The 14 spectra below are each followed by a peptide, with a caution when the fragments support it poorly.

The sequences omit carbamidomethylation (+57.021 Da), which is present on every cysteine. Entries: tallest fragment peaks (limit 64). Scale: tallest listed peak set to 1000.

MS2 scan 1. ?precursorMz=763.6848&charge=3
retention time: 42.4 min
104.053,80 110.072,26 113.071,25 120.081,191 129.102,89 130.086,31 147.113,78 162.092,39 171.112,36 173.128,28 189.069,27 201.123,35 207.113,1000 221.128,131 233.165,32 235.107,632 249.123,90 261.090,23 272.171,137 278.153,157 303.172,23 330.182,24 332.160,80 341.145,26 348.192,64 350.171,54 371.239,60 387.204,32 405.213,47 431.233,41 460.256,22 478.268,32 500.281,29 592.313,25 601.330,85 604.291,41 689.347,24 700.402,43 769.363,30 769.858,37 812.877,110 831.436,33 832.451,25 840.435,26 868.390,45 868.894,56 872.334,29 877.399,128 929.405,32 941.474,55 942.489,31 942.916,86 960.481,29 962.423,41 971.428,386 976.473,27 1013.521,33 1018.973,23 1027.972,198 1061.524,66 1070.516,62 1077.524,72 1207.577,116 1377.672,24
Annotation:
- a2, 207.113
- b2, 235.107
- y17^2, 971.428
- y18^2, 1027.972
- Imm-F, 120.081
- y2, 278.153
- internal-TF-CO, 221.128
- y15^2, 877.399
- y10, 1207.577
- y14^2, 812.877
- internal-TF, 249.123
- y1-H2O, 129.102
- y16^2, 942.916
- internal-TTF-H2O, 332.160
- Imm-M, 104.053
- y1, 147.113
- b3, 348.192
- y9, 1070.516
- y15-H2O^2 M+1, 868.894
- y8, 941.474
- internal-TTF, 350.171
- b4, 405.213
- y15-H2O^2, 868.390
- y10^2, 604.291
- y17-H2O^2, 962.423
- internal-LG, 171.112
- internal-SI, 201.123
- b4-H2O, 387.204
- y4, 478.268
- y1-NH3, 130.086
- y13^2, 769.363
- internal-SI-CO, 173.128
- internal-GM, 189.069
- Imm-H, 110.072
- y7, 840.435
- y5, 592.313
- y12^2, 689.347
- y12, 1377.672
- b3-H2O, 330.182
- internal-ME, 261.090
- y18-H2O^2, 1018.973
- y4-H2O, 460.256
Best match: SFLGMESCGIHETTFNSIMK 0.99
Molecular formula: C98H153N25O32S3; Calculated mass: 2288.0276 Da; Precursor neutral mass: 2288.033 Da

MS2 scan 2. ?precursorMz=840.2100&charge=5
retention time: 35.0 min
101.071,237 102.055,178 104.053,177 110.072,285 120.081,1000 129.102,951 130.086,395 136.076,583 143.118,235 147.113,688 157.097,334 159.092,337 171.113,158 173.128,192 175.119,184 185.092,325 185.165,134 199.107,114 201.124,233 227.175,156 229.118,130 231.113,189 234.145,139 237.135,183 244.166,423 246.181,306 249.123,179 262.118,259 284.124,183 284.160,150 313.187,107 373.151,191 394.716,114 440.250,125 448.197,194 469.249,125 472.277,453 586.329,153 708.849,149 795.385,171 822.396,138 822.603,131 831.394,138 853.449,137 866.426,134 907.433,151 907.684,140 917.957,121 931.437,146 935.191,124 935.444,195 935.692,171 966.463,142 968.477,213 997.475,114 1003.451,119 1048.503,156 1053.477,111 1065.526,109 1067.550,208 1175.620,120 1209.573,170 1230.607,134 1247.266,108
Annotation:
- Imm-F, 120.081
- a1, 129.102
- y1, 147.113
- Imm-Y, 136.076
- y1-NH3, 130.086
- Imm-W, 159.092
- b1, 157.097
- Imm-H, 110.072
- internal-FN, 262.118
- Imm-Q, 101.071
- y2-NH3, 201.124
- y9, 968.477
- y10, 1067.550
- internal-FNW, 448.197
- internal-VH, 237.135
- Imm-E, 102.055
- internal-TP-CO, 171.113
- y12^2, 708.849
- y8, 853.449
- y11, 1230.607
- internal-EV, 229.118
- y4, 469.249
- internal-TP, 199.107
Best match: [Carbamyl]-ISRTPEVTCVVVDVSHEDPEVQFNWYVDGVEVHNAK 0.60; or anything else 0.40
Precursor neutral mass: 4196.014 Da

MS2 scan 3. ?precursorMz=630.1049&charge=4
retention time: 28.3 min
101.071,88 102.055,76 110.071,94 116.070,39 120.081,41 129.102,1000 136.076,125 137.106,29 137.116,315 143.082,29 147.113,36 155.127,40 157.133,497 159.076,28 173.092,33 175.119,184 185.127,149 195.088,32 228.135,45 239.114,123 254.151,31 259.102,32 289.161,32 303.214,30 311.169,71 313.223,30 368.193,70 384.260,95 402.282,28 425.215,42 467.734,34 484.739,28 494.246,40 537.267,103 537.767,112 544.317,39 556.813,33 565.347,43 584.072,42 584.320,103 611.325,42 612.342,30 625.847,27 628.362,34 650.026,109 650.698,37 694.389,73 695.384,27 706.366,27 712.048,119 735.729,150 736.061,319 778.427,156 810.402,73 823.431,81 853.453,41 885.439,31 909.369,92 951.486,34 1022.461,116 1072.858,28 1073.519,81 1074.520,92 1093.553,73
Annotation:
- a2, 157.133
- y19^3 M+1, 736.061
- y1, 175.119
- y20^3, 778.427
- y19^3, 735.729
- b2, 185.127
- Imm-Y, 136.076
- y18^3, 712.048
- y17^3, 650.026
- y20^4 M+1, 584.320
- b4, 384.260
- Imm-Q, 101.071
- y6, 823.431
- Imm-E, 102.055
- y9, 1093.553
- y5, 694.389
- y4, 565.347
- y10^2, 611.325
- y20^4, 584.072
- y14^2, 853.453
- y7, 951.486
- y7-NH3^2, 467.734
- b3, 313.223
- y21^4, 612.342
- y2, 303.214
- y3, 402.282
- precursor-NH3^4, 625.847
Best match: ALKAWGGKKENLKAAQEEYVKR 0.99
Molecular formula: C113H185N33O32; Calculated mass: 2516.3863 Da; Source protein: Fructose-bisphosphate aldolase A (ALDOA, P04075); Precursor neutral mass: 2516.390 Da

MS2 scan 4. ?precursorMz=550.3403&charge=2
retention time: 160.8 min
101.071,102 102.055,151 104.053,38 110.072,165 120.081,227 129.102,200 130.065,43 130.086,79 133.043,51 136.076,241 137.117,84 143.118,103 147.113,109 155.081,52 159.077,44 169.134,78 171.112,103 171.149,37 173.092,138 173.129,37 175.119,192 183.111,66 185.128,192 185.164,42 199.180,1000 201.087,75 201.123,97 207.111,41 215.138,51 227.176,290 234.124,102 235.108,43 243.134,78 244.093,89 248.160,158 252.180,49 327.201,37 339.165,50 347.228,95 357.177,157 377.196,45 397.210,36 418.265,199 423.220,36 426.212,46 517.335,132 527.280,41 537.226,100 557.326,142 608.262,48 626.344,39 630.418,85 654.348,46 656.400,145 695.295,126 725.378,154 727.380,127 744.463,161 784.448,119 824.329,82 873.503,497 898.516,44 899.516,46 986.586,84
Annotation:
- a2, 199.180
- y8, 873.503
- b2, 227.176
- y1-H2O, 129.102
- y4, 418.265
- y7, 744.463
- y2, 248.160
- internal-IEN, 357.177
- Imm-E, 102.055
- y5, 517.335
- y1, 147.113
- y3, 347.228
- y6, 630.418
- y9, 986.586
- y1-NH3, 130.086
- internal-IEN-H2O, 339.165
- internal-NIV, 327.201
Best match: IIENIVAVTK 0.99
Molecular formula: C50H90N12O15; Calculated mass: 1098.6649 Da; Source protein: Ribosomal L1 domain-containing protein 1 (RSL1D1, O76021); Precursor neutral mass: 1098.666 Da

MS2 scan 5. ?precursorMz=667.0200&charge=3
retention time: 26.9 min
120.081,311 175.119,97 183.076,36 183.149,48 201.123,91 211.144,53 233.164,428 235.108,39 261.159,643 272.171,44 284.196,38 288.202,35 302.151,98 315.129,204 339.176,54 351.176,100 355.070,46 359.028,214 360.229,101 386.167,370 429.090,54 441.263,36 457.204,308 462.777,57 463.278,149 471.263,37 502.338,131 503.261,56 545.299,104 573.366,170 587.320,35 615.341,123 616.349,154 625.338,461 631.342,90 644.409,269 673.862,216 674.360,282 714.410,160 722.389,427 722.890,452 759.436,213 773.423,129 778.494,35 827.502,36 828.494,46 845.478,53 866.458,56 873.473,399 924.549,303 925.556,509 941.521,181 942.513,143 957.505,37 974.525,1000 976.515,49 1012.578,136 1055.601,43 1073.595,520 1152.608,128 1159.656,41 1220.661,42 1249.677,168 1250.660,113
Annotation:
- y9, 974.525
- y10, 1073.595
- y8, 873.473
- Imm-F, 120.081
- y6, 644.409
- y7, 759.436
- y5, 573.366
- y4, 502.338
- internal-LFV, 360.229
- y1, 175.119
- y11, 1220.661
- y9-NH3, 957.505
- y2, 288.202
Best match: [Carbamyl]-N[Deamidated]HLEKLFVTNDAATILR 0.75; or [Carbamyl]-NHLEKLFVTNDAATILR at M+1 0.15
Source protein: T-complex protein 1 subunit theta (CCT8, P50990); Precursor neutral mass: 1998.038 Da
Apparently also in the isolation window: ATFSPIVTLEPR, charge 2, m/z 665.87; its peaks: y2 272.171, y5 615.341, y6 714.410, y7 827.502, y8 924.549

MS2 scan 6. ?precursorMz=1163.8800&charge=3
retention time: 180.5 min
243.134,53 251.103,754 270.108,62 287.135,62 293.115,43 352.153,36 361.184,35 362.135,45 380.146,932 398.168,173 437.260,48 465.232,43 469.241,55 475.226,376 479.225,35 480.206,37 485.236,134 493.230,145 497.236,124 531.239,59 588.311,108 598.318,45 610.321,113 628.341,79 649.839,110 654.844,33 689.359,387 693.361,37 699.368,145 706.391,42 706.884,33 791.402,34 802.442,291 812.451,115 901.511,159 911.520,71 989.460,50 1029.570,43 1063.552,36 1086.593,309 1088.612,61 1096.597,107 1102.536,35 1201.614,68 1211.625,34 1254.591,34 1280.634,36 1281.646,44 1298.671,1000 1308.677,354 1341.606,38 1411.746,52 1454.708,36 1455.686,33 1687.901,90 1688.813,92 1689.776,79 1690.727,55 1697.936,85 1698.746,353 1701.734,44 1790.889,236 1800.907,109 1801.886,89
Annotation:
- y12, 1298.671
- internal-SYE, 380.146
- y6, 689.359
- y4, 475.226
- y10, 1086.593
- y7, 802.442
- y16, 1790.889
- internal-PDGQ, 398.168
- y8, 901.511
- internal-SYEL, 493.230
- internal-PDGQV, 497.236
- internal-PDGQVI, 610.321
- y12^2, 649.839
- y5, 588.311
- y11, 1201.614
- internal-PDG, 270.108
- y2-NH3, 287.135
- y13, 1411.746
- internal-SYE-H2O, 362.135
- y12-NH3, 1281.646
- y9, 1029.570
Best match: FENEM[Oxidation]ATAASSSSLEKSYELPDGQVITIGNER 0.90
Molecular formula: C147H233N39O57S; Calculated mass: 3488.6253 Da; Precursor neutral mass: 3488.618 Da

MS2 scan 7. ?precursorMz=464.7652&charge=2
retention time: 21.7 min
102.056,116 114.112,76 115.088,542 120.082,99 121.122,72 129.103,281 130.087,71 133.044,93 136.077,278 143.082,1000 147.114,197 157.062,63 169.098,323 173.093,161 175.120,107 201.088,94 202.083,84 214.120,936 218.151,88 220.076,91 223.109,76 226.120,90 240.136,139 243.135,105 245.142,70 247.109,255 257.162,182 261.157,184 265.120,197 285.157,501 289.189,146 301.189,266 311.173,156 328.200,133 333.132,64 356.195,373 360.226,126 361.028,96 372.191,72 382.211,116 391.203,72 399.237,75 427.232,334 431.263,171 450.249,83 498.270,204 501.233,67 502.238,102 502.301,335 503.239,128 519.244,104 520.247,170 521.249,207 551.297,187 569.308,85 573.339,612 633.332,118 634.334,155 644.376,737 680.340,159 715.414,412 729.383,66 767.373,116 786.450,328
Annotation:
- b2, 143.082
- b3, 214.120
- y8, 644.376
- y7, 573.339
- a2, 115.088
- b4, 285.157
- y9, 715.414
- b5, 356.195
- y6, 502.301
- b6, 427.232
- y10, 786.450
- y1-H2O, 129.103
- b7, 498.270
- y1, 147.114
- b8-H2O, 551.297
- a4, 257.162
- y5, 431.263
- y3, 289.189
- a5, 328.200
- y4, 360.226
- y2, 218.151
- b8, 569.308
- a6, 399.237
- y1-NH3, 130.087
Best match: AAAAAAAAAAAK 0.99
Molecular formula: C39H69N13O13; Calculated mass: 927.5138 Da; Source protein: Homeobox protein HMX3 (HMX3, A6NHT5); Precursor neutral mass: 927.516 Da

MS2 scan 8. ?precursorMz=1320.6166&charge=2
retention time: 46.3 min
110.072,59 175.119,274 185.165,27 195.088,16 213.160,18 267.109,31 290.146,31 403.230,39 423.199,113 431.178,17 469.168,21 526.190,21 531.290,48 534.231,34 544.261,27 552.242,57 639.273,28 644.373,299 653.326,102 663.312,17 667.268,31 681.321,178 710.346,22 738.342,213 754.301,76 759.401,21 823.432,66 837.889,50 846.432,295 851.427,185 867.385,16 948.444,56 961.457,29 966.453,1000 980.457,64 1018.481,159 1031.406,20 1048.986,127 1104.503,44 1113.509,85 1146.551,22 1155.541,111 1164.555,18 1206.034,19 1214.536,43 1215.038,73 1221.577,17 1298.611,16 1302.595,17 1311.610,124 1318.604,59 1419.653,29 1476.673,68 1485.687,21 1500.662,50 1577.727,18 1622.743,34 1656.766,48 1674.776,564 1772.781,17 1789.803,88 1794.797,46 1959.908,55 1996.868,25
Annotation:
- b9, 966.453
- y15, 1674.776
- y5, 644.373
- y7, 846.432
- y1, 175.119
- b7, 738.342
- b8, 851.427
- b6, 681.321
- y9, 1018.481
- y19^2, 1048.986
- precursor-H2O^2, 1311.610
- internal-HGID, 423.199
- y10, 1155.541
- a6, 653.326
- y16, 1789.803
- y20^2, 1113.509
- y22^2 M+1, 1215.038
- y13, 1476.673
- a8, 823.432
- y18^2, 980.457
- Imm-H, 110.072
- y11, 1318.604
- b9-H2O, 948.444
- y18, 1959.908
- y15^2, 837.889
- y15-H2O, 1656.766
- y4, 531.290
- b17, 1794.797
- y20-H2O^2, 1104.503
- y22^2, 1214.536
- y3, 403.230
- b15, 1622.743
- internal-EH, 267.109
- y2, 290.146
- y12, 1419.653
- y8, 961.457
- a2, 185.165
- b5, 544.261
- b19, 1996.868
- b11-H2O, 1146.551
- a7, 710.346
- b14, 1485.687
- y6, 759.401
- internal-SDEH, 469.168
- y22-NH3^2, 1206.034
- b11, 1164.555
- b2, 213.160
- y14, 1577.727
- internal-DSDL, 431.178
- b12, 1221.577
- b6-H2O, 663.312
- y16-NH3, 1772.781
- internal-HG, 195.088
Best match: VISDEHGIDPTGTYHGDSDLQLDR 0.99
Molecular formula: C111H170N32O43; Calculated mass: 2639.2100 Da; Source protein: Tubulin beta chain (TUBB, P07437); Precursor neutral mass: 2639.219 Da

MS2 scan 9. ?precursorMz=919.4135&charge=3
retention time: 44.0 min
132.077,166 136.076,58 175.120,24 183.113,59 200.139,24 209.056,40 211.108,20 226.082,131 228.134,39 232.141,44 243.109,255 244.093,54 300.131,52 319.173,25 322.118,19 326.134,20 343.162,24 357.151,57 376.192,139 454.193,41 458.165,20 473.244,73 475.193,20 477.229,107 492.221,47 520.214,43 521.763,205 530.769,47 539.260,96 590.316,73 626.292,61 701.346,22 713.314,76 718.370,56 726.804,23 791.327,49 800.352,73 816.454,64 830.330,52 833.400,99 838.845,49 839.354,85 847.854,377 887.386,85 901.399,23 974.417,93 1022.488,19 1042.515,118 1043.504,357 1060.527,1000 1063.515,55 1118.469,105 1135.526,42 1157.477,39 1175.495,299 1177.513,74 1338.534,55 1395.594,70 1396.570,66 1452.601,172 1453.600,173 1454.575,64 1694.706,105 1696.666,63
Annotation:
- y18^2, 847.854
- y13, 1175.495
- internal-GGQ, 243.109
- y16 M+1, 1453.600
- y16, 1452.601
- y4, 376.192
- y18, 1694.706
- y12, 1118.469
- y5, 539.260
- y10, 974.417
- y9, 887.386
- y18-NH3^2, 839.354
- y7, 713.314
- y8, 800.352
- y15, 1395.594
- y6, 626.292
- Imm-Y, 136.076
- internal-NQGG, 357.151
- b4, 300.131
- y18-H2O^2, 838.845
- y2, 232.141
- y13-H2O, 1157.477
- y3, 319.173
- y1, 175.120
- y16^2, 726.804
- b14-NH3^2, 701.346
Best match: GGGQYFAKPRNQGGYGGSSSSSSYGSGR 0.85; or anything else 0.15
Molecular formula: C115H170N38O42; Calculated mass: 2755.2335 Da; Precursor neutral mass: 2755.219 Da

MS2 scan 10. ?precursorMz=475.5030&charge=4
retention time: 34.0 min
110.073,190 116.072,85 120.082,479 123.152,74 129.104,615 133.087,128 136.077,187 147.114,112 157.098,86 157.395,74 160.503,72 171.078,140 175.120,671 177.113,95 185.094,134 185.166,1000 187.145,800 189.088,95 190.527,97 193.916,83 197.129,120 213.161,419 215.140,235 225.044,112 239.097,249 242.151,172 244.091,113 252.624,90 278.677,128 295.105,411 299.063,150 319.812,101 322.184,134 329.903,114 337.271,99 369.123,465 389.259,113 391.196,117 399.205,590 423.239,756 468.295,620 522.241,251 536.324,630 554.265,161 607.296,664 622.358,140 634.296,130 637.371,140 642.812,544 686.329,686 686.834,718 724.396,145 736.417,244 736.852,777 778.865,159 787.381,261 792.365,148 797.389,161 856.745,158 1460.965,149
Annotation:
- a2, 185.166
- y13^2, 736.852
- y12^2 M+1, 686.834
- y12^2, 686.329
- y1, 175.120
- y10^2, 607.296
- y6^2, 399.205
- y11^2, 642.812
- b2, 213.161
- y14^2, 787.381
- y8^2, 522.241
- Imm-H, 110.073
- internal-AGI, 242.151
- y14-NH3^2, 778.865
- y11-NH3^2, 634.296
Best match: IVLTTSAGIMDHEEARR 0.99
Molecular formula: C79H135N25O27S; Calculated mass: 1897.9680 Da; Source protein: Small ribosomal subunit protein uS8 (RPS15A, P62244); Precursor neutral mass: 1897.983 Da

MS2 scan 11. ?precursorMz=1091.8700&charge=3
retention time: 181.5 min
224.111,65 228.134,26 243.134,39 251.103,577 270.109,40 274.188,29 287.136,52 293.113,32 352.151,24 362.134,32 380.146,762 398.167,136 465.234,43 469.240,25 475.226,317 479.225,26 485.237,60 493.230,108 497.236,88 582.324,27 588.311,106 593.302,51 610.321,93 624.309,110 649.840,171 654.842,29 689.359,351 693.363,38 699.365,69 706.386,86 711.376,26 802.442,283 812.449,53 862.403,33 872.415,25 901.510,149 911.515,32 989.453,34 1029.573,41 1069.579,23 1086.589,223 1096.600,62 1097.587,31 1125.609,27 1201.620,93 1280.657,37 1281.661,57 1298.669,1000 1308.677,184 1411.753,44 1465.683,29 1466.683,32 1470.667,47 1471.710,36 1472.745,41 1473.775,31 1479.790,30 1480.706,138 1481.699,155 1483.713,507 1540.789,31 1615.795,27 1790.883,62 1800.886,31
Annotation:
- y12, 1298.669
- internal-SYE, 380.146
- internal-SY, 251.103
- y6, 689.359
- y4, 475.226
- y7, 802.442
- y10, 1086.589
- y12^2, 649.840
- y8, 901.510
- internal-PDGQ, 398.167
- internal-SYEL, 493.230
- y5, 588.311
- y11, 1201.620
- internal-PDGQVI, 610.321
- internal-PDGQV, 497.236
- y13^2, 706.386
- y16, 1790.883
- y12-H2O M+1, 1281.661
- y2-NH3, 287.136
- y13, 1411.753
- y9, 1029.573
- internal-PDG, 270.109
- internal-EL, 243.134
- y12-H2O, 1280.657
- internal-YE, 293.113
- internal-SYE-H2O, 362.134
- b14-NH3, 1466.683
- y14, 1540.789
- b14-H2O, 1465.683
- internal-QV, 228.134
Best match: [Gln->pyro-Glu]-QEMVRAAASSSPERSYELPDGQVITIGNER 0.90
Molecular formula: C137H221N41O50S; Calculated mass: 3272.5732 Da; Source protein: Beta-actin-like protein 2 (ACTBL2, Q562R1); Precursor neutral mass: 3272.588 Da

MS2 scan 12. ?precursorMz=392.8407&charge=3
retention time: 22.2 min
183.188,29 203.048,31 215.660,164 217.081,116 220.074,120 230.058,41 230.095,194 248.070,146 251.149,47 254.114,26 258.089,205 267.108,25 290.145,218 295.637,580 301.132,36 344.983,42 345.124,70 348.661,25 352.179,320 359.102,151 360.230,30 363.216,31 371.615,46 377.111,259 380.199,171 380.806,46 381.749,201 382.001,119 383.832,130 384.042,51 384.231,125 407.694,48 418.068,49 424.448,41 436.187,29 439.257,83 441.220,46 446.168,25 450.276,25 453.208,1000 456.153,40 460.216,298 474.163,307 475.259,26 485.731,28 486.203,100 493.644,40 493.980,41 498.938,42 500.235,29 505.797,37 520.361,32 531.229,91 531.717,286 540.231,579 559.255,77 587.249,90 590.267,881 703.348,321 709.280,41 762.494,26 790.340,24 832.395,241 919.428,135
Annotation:
- y3, 453.208
- y4, 590.267
- y4^2, 295.637
- y8^2, 540.231
- y5, 703.348
- y5^2, 352.179
- b4, 474.163
- y7^2, 460.216
- y8-NH3^2, 531.717
- internal-CSE, 377.111
- y6, 832.395
- y2, 290.145
- b2, 258.089
- a2, 230.095
- internal-CSE-H2O, 359.102
- internal-CS, 248.070
- y7, 919.428
- internal-CS-CO, 220.074
- internal-SE, 217.081
- y8-H2O^2, 531.229
- b5, 587.249
- a5, 559.255
- b3, 345.124
- y6-H2O^2, 407.694
- internal-IH, 251.149
- internal-CS-H2O, 230.058
- b4-H2O, 456.153
- y3-NH3, 436.187
- a4, 446.168
Best match: PCSEIHYDR 0.99
Molecular formula: C49H73N15O17S; Calculated mass: 1175.5030 Da; Source protein: Alanine--tRNA ligase, cytoplasmic (AARS1, P49588); Precursor neutral mass: 1175.500 Da

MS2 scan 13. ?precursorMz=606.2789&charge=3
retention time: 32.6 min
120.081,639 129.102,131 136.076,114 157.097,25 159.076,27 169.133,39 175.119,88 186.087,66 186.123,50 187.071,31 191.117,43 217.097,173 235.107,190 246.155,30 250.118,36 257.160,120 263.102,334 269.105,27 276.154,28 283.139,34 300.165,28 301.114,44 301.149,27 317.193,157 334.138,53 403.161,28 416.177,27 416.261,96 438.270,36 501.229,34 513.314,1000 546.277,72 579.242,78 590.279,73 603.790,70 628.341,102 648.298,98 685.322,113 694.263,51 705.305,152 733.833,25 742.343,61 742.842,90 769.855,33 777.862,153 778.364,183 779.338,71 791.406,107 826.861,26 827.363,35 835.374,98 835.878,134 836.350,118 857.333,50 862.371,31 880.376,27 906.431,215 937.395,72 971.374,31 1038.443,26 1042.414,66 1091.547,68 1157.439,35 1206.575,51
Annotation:
- y5, 513.314
- Imm-F, 120.081
- b2, 263.102
- y8, 906.431
- a2, 235.107
- y14^2 M+1, 778.364
- y3, 317.193
- y14^2, 777.862
- y15^2 M+1, 835.878
- y5^2, 257.160
- Imm-Y, 136.076
- y12^2, 685.322
- y7, 791.406
- y6, 628.341
- y15^2, 835.374
- y4, 416.261
- y13^2 M+1, 742.842
- y1, 175.119
- y10^2, 546.277
- y11^2, 603.790
- y10, 1091.547
- internal-AN, 186.087
- y13^2, 742.343
- b3, 334.138
- y11, 1206.575
- internal-GK, 186.123
- internal-DAN, 301.114
- y15-NH3^2 M+1, 827.363
- internal-DA, 187.071
- y2, 246.155
- y3-NH3, 300.165
- internal-DGKD, 416.177
- internal-DA-CO, 159.076
- internal-DGK, 301.149
- y15-NH3^2, 826.861
- y13-NH3^2, 733.833
Best match: FDANYDGKDYDPVAAR 0.99
Molecular formula: C80H113N21O28; Calculated mass: 1815.8064 Da; Source protein: Microtubule-associated protein RP/EB family member 1 (MAPRE1, Q15691); Precursor neutral mass: 1815.815 Da

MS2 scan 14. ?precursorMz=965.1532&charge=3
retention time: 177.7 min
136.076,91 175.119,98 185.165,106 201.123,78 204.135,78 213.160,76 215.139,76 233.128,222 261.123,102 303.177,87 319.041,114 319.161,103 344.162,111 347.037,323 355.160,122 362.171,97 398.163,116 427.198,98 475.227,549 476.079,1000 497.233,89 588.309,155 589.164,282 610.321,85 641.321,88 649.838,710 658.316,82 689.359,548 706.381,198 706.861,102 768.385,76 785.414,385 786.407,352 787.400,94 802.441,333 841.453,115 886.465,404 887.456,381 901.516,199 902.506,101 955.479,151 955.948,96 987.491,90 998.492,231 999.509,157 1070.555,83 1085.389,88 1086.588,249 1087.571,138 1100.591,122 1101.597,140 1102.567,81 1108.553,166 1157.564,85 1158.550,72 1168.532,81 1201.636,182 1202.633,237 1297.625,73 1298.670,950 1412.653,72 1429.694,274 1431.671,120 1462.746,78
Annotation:
- y12, 1298.670
- y12^2, 649.838
- y4, 475.227
- y6, 689.359
- y7-NH3, 785.414
- y7, 802.441
- y10, 1086.588
- y8, 901.516
- y13^2, 706.381
- y5, 588.309
- y1, 175.119
- Imm-Y, 136.076
- internal-PDGQV, 497.233
- y12-NH3^2, 641.321
- internal-PDGQVI, 610.321
Best match: [Acetyl]-ATVASSSSLEKSYELPDGQVITIGNER 0.85; or anything else 0.15
Molecular formula: C123H201N33O47; Calculated mass: 2892.4353 Da; Source protein: POTE ankyrin domain family member F (POTEF, A5A3E0); Precursor neutral mass: 2892.438 Da

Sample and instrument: Taxonomy: Homo sapiens. How were the ions fragmented? By HCD.